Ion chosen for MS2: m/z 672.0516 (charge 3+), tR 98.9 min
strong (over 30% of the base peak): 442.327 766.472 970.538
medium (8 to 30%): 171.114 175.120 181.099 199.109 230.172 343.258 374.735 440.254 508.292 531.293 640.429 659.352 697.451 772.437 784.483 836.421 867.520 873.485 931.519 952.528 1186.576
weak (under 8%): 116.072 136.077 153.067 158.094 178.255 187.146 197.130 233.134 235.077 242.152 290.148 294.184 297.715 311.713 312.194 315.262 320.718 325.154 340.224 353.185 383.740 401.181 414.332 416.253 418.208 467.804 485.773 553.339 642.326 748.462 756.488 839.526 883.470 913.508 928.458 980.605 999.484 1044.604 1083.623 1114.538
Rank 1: [TMT6plex]-LVPTGSM[Oxidation]LPTIQLQDR - weak; [TMT6plex]-IVPTGSM[Oxidation]LPTIQLQDR - weak
Measured neutral mass: 2013.133 Da
Matched peaks under the best match:
- 175.120: y1
- 290.148: y2
- 418.208: y3
- 531.293: y4
- 659.352: y5
- 772.437: y6
- 873.485: y7
- 970.538: y8
- 485.773: y8^2
- 1083.623: y9
- 343.258: b1
- 442.327: b2
- 640.429: b4
- 697.451: b5
- 784.483: b6
- 931.519: b7
- 1044.604: b8
- 158.094: y1-NH3
- 401.181: y3-NH3
- 642.326: y5-NH3
- 952.528: y8-H2O
- 766.472: b6-H2O
- 867.520: b7-CH4SO
- 913.508: b7-H2O
- 980.605: b8-CH4SO
- 315.262: a1
- 414.332: a2
- 756.488: a6
- 171.114: internal-PT-CO
- 181.099: internal-PT-H2O
- 197.130: internal-VP
- 199.109: internal-PT
- 235.077: internal-SM[Oxidation]
- 242.152: internal-IQ
- 294.184: internal-LPT-H2O
- 312.194: internal-LPT
- 440.254: internal-PTIQ
- 553.339: internal-PTIQL
- 230.172: cleaved tag

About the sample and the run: Species of origin: Desulfitobacterium hafniense DCB-2. Digestion of the proteins employed trypsin. Fragmentation was carried out by HCD, with Orbitrap Fusion Lumos as the instrument.